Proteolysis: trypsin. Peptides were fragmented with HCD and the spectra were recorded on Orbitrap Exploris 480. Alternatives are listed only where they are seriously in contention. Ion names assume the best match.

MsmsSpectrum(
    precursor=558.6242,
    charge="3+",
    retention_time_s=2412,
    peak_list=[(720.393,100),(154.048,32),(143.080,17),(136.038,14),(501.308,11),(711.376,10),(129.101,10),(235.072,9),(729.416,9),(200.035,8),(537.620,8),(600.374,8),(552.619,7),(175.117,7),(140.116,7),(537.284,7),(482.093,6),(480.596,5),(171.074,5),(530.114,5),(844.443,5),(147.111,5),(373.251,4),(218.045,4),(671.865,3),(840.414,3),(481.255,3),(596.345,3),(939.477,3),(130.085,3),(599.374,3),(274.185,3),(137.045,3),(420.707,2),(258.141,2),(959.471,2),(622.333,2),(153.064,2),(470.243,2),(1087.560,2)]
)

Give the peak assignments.
175.117 → y1
274.185 → y2
373.251 → y3
501.308 → y4
600.374 → y5
729.416 → y6
844.443 → y7
959.471 → y8
1087.560 → y9
622.333 → y10++
671.865 → y11++
720.393 → y12++
480.596 → y12+++
235.072 → b2
171.074 → b2-CH4SO
537.284 → parent-CH4SO+++
552.619 → parent-H2O+++
596.345 → int. PVRKD
537.620 → parent-CH4SO+++ iso1

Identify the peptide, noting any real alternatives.
1. SM(ox)PVRKDDEVQVVR (confidence 99%)